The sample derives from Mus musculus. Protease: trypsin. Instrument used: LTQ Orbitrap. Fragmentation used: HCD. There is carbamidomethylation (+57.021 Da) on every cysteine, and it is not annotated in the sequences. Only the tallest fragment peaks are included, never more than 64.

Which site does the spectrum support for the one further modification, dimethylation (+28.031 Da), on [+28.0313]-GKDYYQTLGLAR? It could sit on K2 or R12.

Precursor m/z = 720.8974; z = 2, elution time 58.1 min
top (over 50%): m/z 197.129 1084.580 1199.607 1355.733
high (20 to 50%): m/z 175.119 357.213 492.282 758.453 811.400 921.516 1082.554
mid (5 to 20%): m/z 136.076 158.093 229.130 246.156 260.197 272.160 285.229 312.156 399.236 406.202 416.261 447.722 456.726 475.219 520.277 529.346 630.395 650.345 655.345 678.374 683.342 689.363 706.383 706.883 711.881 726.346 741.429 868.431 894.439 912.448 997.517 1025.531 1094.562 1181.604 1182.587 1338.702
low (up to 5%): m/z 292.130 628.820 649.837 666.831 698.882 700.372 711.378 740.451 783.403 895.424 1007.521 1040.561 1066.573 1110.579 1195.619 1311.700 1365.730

The fragment evidence, y(8) at 921.516, y(9) at 1084.580 and y(10) at 1199.607, agrees with K2 but not with R12. The modification resides on K2; written in full, [+28.0313]-GK[+28.0313]DYYQTLGLAR.

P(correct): 90%
Peak assignments: 136.08 -> imm(Y), 158.09 -> y(1)-NH3, 175.12 -> y(1), 229.13 -> y(2)-NH3, 246.16 -> y(2), 272.16 -> internal K[+28.0313]D, 292.13 -> internal YQ, 357.21 -> b(3), 399.24 -> y(4)-NH3, 406.20 -> b(6)++, 416.26 -> y(4), 447.72 -> b(7)-H2O++, 456.73 -> b(7)++, 492.28 -> a(4), 520.28 -> b(4), 529.35 -> y(5), 630.40 -> y(6), 655.35 -> a(5), 678.37 -> y(11)++, 683.34 -> b(5), 741.43 -> y(7)-NH3, 758.45 -> y(7), 783.40 -> a(6), 811.40 -> b(6), 894.44 -> b(7)-H2O, 895.42 -> b(7)-NH3, 912.45 -> b(7), 921.52 -> y(8), 1007.52 -> b(8)-H2O, 1025.53 -> b(8), 1066.57 -> y(9)-H2O, 1082.55 -> b(9), 1084.58 -> y(9), 1181.60 -> y(10)-H2O, 1182.59 -> y(10)-NH3, 1199.61 -> y(10), 1338.70 -> y(11)-NH3, 1355.73 -> y(11)